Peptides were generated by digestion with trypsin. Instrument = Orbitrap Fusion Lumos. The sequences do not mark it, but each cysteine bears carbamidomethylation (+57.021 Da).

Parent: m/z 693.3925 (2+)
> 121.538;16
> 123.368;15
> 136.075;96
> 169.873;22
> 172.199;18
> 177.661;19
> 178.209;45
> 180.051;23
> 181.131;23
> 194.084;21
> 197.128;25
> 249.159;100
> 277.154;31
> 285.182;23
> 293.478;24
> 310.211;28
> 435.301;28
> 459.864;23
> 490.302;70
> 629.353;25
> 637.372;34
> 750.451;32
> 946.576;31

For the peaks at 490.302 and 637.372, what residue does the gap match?
Gap: 147.070 | Match: phenylalanine (F) | Residue mass: 147.068

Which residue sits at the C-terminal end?
Residue: lysine (K).

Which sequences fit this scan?
1. YIYPVLFPFVK (confident, 99%)

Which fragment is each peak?
490.302 is y4 | 637.372 is y5 +F | 750.451 is y6 +L | 946.576 is y8 +PV | 277.154 is b2 +YI | 249.159 is a2 | 197.128 is PV internal | 310.211 is PVL internal | 136.075 is imm Y